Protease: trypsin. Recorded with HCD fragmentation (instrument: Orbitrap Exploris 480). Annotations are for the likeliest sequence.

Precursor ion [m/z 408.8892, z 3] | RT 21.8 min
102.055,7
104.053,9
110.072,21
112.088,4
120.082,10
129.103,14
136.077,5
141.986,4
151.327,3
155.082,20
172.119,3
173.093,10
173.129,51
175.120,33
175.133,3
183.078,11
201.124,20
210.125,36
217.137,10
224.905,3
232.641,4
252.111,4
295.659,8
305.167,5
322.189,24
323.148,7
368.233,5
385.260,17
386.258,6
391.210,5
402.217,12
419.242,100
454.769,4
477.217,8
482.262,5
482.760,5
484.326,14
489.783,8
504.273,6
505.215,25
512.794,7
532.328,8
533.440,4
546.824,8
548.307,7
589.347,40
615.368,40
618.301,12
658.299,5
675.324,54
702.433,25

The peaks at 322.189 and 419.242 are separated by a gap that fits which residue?
gap=97.053; residue=proline (P); residue mass=97.053

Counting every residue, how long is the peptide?
11 residues long.

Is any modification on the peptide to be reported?
No, nothing to report.

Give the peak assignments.
m/z 419.242: y3
m/z 675.324: b7-H2O
m/z 589.347: y5
m/z 210.125: y3++
m/z 175.120: y1
m/z 505.215: b5-H2O
m/z 702.433: y6
m/z 322.189: y2
m/z 110.072: imm(H)
m/z 402.217: y3-NH3
m/z 618.301: b6-H2O
m/z 183.078: b2-H2O
m/z 120.082: imm(F)
m/z 173.093: a2
m/z 532.328: y4
m/z 102.055: a1
m/z 548.307: y10++
m/z 323.148: int. ANH
m/z 512.794: y9++
m/z 504.273: y9-NH3++
m/z 252.111: int. NH
m/z 112.088: imm(R-NH3)

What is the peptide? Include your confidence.
EAANHLGLPFR
Assignment confidence: confident, 99%